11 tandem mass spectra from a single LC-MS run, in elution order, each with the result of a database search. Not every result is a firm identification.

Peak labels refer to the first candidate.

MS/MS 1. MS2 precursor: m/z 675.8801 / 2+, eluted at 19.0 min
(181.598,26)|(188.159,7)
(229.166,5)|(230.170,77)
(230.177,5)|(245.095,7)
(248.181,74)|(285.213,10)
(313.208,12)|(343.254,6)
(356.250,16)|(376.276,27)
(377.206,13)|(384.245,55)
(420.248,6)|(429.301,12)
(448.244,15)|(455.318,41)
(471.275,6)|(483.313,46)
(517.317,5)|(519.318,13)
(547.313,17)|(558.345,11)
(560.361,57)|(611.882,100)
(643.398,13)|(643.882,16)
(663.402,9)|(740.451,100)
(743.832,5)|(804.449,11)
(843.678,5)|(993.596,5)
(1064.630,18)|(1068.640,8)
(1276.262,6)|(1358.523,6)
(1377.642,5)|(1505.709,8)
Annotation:
376.28 → y1 +K(tmt)
560.36 → y3 +PS
804.45 → y5 +PM(ox)
377.21 → b1 +(tmt)-M(ox)
448.24 → b2 +A
547.31 → b3 +V
643.40 → y4-CH4SO
740.45 → y5-CH4SO
384.25 → b2-CH4SO
483.31 → b3-CH4SO
420.25 → a2
519.32 → a3
643.88 → prec-CH4SO^2
230.17 → intact tag
Possible identities:
  (tmt)-M(ox)AVPM(ox)PSK(tmt) [very strong, 98%]
Elemental formula: C53[13C]8H105N11[15N]2O16S2
Precursor error: +0.3 ppm
Bond coverage: 5 of 7
Neutral mass: 1349.746 Da

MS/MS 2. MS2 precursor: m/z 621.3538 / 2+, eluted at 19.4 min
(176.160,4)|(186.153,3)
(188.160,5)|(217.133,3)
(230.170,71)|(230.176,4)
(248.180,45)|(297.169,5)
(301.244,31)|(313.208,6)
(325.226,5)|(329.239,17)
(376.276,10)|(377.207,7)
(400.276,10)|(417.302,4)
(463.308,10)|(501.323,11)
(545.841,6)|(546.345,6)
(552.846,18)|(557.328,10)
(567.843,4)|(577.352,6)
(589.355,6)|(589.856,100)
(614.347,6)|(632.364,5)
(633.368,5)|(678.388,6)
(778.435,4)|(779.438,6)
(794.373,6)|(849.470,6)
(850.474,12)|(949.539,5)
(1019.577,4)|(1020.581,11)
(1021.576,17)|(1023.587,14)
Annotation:
376.28 → y1 +K(tmt)
463.31 → y2 +S
329.24 → b1 +(tmt)-V
400.28 → b2 +A
501.32 → b3 +T
632.36 → b4 +M
546.35 → y3-CH4SO
778.44 → y5-CH4SO
849.47 → y6-CH4SO
614.35 → b4-H2O
301.24 → a1
589.36 → prec-CH4SO^2
230.17 → intact tag
Possible identities:
  (tmt)-VATMM(ox)SK(tmt) [moderate, 80%]
Neutral mass: 1240.693 Da

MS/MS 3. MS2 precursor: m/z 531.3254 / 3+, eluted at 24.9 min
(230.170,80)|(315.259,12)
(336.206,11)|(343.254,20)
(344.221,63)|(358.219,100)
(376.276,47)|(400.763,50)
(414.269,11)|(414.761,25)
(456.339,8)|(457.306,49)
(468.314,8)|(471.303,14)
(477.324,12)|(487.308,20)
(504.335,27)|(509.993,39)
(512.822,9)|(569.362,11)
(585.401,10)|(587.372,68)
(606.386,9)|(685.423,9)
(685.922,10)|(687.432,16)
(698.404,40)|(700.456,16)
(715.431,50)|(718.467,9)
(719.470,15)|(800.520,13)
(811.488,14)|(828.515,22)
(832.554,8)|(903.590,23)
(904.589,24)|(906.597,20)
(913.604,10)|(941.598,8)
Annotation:
376.28 → y1 +K(tmt)
504.34 → y2 +Q
715.43 → b4
358.22 → b4^2
828.52 → b5 +I
414.76 → b5^2
941.60 → b6 +I
471.30 → b6^2
487.31 → y2-NH3
587.37 → y3-CH4SO
700.46 → y4-CH4SO
468.31 → b2-NH3
569.36 → b3-NH3
698.40 → b4-NH3
811.49 → b5-NH3
687.43 → a4
800.52 → a5
913.60 → a6
509.99 → prec-CH4SO^3
230.17 → intact tag
Possible identities:
  (tmt)-RVTEIIM(ox)QK(tmt) [very strong, 99%]
Elemental formula: C64[13C]8H128N16[15N]2O19S
Precursor error: +0.7 ppm
Bond coverage: 5 of 8
Neutral mass: 1590.954 Da

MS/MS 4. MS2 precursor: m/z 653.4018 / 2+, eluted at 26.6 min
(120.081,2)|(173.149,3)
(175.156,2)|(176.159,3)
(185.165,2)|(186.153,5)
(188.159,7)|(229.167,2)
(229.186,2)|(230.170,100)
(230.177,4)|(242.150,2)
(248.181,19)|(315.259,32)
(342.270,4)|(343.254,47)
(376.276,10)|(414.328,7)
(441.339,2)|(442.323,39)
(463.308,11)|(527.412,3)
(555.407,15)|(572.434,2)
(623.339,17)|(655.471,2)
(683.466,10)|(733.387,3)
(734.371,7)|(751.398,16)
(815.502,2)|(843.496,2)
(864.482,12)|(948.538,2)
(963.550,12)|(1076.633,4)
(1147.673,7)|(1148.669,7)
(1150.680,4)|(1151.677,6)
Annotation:
376.28 → y1 +K(tmt)
463.31 → y2 +S
623.34 → y3 +C(cam)
751.40 → y4 +Q
864.48 → y5 +I
963.55 → y6 +V
343.25 → b1 +(tmt)-I
442.32 → b2 +V
555.41 → b3 +I
683.47 → b4 +Q
843.50 → b5 +C(cam)
733.39 → y4-H2O
734.37 → y4-NH3
315.26 → a1
414.33 → a2
527.41 → a3
655.47 → a4
815.50 → a5
242.15 → int IQ
230.17 → intact tag
Possible identities:
  (tmt)-IVIQC(cam)SK(tmt) [very strong, 99%]
Elemental formula: C52[13C]8H106N12[15N]2O15S
Precursor error: -0.1 ppm
Bond coverage: 6 of 6
Neutral mass: 1304.789 Da

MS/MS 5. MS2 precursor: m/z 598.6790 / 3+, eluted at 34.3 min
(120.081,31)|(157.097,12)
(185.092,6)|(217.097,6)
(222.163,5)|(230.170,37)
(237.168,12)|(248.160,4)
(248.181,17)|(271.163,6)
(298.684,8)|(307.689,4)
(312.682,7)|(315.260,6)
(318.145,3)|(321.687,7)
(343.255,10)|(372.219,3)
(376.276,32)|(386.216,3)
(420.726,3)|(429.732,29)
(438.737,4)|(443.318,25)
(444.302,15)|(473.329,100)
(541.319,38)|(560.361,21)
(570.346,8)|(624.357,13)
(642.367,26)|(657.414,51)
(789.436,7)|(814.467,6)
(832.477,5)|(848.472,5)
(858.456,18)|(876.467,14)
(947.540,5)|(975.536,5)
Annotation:
376.28 → y1 +K(tmt)
473.33 → y2 +P
237.17 → y2^2
560.36 → y3 +S
657.41 → y4 +P
343.26 → b1 +(tmt)-I
315.26 → a1
157.10 → int PS-CO
185.09 → int PS
120.08 → immonium F
230.17 → intact tag
Possible identities:
  (tmt)-IM(ox)NTFSVVPSPK(tmt) [weak, 40%]
  (tmt)-ILNSFSVM(ox)PSPK(tmt) [very weak, 10%]
Another sequence also explains some of the peaks.
Neutral mass: 1793.015 Da

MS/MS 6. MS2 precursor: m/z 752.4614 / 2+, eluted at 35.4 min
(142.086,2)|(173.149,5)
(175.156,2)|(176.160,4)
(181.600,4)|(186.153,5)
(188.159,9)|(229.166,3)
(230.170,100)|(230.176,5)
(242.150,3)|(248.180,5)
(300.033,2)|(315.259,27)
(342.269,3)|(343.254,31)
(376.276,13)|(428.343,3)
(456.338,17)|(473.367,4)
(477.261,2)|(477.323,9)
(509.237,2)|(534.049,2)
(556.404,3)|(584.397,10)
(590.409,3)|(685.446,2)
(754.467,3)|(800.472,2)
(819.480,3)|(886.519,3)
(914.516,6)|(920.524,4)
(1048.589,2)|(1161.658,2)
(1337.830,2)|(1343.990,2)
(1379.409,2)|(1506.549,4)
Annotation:
376.28 → y1 +K(tmt)
819.48 → y5
920.52 → y6 +T
1048.59 → y8 +GA
1161.66 → y9 +L
343.25 → b1 +(tmt)-I
456.34 → b2 +L
584.40 → b4 +GA
685.45 → b5 +T
315.26 → a1
428.34 → a2
556.40 → a4
242.15 → int LGA
230.17 → intact tag
Possible identities:
  (tmt)-ILGATIENSK(tmt) [moderate, 70%]
Neutral mass: 1502.908 Da

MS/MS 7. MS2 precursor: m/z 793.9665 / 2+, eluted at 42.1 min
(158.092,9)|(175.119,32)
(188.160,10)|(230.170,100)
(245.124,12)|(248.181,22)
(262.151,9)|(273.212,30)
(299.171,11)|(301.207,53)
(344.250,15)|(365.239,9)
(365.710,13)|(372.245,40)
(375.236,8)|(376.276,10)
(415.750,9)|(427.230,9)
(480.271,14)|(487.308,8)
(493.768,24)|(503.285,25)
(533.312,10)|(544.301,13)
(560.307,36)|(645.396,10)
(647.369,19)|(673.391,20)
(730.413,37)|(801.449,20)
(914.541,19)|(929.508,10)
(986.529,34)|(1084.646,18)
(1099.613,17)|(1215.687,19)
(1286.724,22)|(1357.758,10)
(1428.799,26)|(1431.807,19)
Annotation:
175.12 → y1 +R
262.15 → y2 +S
375.24 → y3 +L
914.54 → y9
1084.65 → y11 +GL
1215.69 → y12 +M
1286.72 → y13 +A
301.21 → b1 +(tmt)-A
372.25 → b2 +A
503.29 → b3 +M
560.31 → b4 +G
673.39 → b5 +L
730.41 → b6 +G
801.45 → b7 +A
929.51 → b8 +Q
986.53 → b9 +G
1099.61 → b10 +L
158.09 → y1-NH3
245.12 → y2-NH3
273.21 → a1
344.25 → a2
645.40 → a5
299.17 → int QGL
230.17 → intact tag
Possible identities:
  (tmt)-AAMGLGAQGLILSR [very strong, 99%]
Elemental formula: C66[13C]4H124N19[15N]O19S
Precursor error: +0.5 ppm
Bond coverage: 13 of 13
Neutral mass: 1585.918 Da

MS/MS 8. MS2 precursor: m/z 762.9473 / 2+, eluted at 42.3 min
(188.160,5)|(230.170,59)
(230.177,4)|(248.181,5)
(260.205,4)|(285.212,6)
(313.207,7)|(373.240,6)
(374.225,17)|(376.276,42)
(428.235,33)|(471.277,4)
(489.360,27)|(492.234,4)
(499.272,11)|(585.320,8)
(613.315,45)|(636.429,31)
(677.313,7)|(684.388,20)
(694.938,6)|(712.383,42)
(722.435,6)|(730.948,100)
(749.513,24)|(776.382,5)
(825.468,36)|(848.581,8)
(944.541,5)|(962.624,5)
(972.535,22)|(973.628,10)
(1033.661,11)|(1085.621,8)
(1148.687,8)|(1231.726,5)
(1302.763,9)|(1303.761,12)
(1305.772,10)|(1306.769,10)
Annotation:
376.28 → y1 +K(tmt)
489.36 → y2 +L
636.43 → y3 +F
749.51 → y4 +L
848.58 → y5 +V
962.62 → y6 +N
1033.66 → y7 +A
1148.69 → y8 +D
492.23 → b2 +(tmt)-M(ox)D
677.31 → b4 +AN
776.38 → b5 +V
428.24 → b2-CH4SO
499.27 → b3-CH4SO
613.32 → b4-CH4SO
712.38 → b5-CH4SO
825.47 → b6-CH4SO
972.54 → b7-CH4SO
1085.62 → b8-CH4SO
730.95 → prec-CH4SO^2
230.17 → intact tag
Possible identities:
  (tmt)-M(ox)DANVLFLK(tmt) [very strong, 99%]
Elemental formula: C64[13C]8H119N13[15N]2O18S
Precursor error: +0.9 ppm
Bond coverage: 8 of 8
Neutral mass: 1523.880 Da

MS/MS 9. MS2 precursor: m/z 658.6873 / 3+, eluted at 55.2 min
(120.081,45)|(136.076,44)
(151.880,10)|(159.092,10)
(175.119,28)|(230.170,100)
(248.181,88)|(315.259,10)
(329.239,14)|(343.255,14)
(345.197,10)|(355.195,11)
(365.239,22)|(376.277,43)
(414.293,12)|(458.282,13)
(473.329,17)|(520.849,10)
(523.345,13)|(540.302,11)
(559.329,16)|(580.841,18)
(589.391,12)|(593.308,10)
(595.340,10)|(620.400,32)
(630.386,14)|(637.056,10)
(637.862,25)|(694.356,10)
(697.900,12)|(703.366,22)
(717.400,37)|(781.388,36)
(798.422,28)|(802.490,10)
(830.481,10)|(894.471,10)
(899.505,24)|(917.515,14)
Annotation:
175.12 → y1 +R
593.31 → y5
694.36 → y6 +T
781.39 → y7 +S
894.47 → y8 +L
343.26 → b1 +(tmt)-I
559.33 → b3 +TD
717.40 → b5 +TG
830.48 → b6 +L
917.52 → b7 +S
899.51 → b7-H2O
315.26 → a1
802.49 → a6
136.08 → immonium Y
230.17 → intact tag
Possible identities:
  (tmt)-ITDTGLSYLSTMSSLR [very strong, 98%]
Elemental formula: C82[13C]4H145N20[15N]O29S
Precursor error: +3.0 ppm
Bond coverage: 10 of 15
Neutral mass: 1973.040 Da

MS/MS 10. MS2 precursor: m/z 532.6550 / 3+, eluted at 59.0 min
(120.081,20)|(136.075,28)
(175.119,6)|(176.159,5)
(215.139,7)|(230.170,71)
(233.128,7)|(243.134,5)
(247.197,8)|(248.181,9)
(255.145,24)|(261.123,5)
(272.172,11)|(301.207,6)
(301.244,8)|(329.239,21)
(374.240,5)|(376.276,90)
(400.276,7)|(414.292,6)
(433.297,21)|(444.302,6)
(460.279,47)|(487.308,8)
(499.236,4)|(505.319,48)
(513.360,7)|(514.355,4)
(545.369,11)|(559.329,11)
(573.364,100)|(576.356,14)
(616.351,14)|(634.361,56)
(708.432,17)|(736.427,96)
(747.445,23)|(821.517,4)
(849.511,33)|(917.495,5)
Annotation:
376.28 → y1 +K(tmt)
505.32 → y2 +E
634.36 → y3 +E
747.45 → y4 +L
329.24 → b1 +(tmt)-V
460.28 → b2 +M
573.36 → b3 +L
736.43 → b4 +Y
849.51 → b5 +L
487.31 → y2-H2O
616.35 → y3-H2O
301.24 → a1
545.37 → a3
708.43 → a4
821.52 → a5
215.14 → int LE-CO
243.13 → int LE
136.08 → immonium Y
230.17 → intact tag
Possible identities:
  (tmt)-VMLYLLEEK(tmt) [very strong, 99%]
Elemental formula: C69[13C]8H128N12[15N]2O19S
Precursor error: +1.4 ppm
Bond coverage: 8 of 8
Neutral mass: 1594.943 Da

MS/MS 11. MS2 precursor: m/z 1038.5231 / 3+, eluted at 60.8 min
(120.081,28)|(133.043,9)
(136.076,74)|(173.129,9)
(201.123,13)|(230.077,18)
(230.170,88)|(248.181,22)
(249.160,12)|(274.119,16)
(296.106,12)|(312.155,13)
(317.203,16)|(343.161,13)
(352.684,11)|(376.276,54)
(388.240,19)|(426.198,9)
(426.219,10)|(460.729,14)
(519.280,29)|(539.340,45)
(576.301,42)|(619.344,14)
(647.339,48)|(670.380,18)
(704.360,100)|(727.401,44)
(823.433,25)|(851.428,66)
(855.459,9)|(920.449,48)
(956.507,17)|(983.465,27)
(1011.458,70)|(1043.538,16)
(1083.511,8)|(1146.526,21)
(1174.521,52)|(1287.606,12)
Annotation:
376.28 → y1 +K(tmt)
539.34 → y2 +Y
670.38 → y3 +M
727.40 → y4 +G
855.46 → y5 +Q
956.51 → y6 +T
1043.54 → y7 +S
317.20 → b1 +(tmt)-S
388.24 → b2 +A
519.28 → b3 +M
576.30 → b4 +G
647.34 → b5 +A
704.36 → b6 +G
851.43 → b7 +F
1011.46 → b8 +C(cam)
1174.52 → b9 +Y
1287.61 → b10 +I
619.34 → a5
823.43 → a7
983.47 → a8
1146.53 → a9
173.13 → int TV-CO
201.12 → int TV
230.08 → int ND
343.16 → int IND
120.08 → immonium F
133.04 → immonium C(cam)
136.08 → immonium Y
230.17 → intact tag
Possible identities:
  (tmt)-SAMGAGFC(cam)YINDLTVIQSTQGMYK(tmt) [very strong, 99%]
Elemental formula: C131[13C]8H219N31[15N]2O41S3
Precursor error: +1.2 ppm
Bond coverage: 17 of 23
Neutral mass: 3112.547 Da

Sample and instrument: Sample origin: Rattus norvegicus. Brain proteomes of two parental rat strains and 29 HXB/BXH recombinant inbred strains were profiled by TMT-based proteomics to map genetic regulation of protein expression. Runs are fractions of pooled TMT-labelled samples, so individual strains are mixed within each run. The sample: material: whole brain. The peptides result from digestion with trypsin. Setup: Orbitrap Fusion, HCD.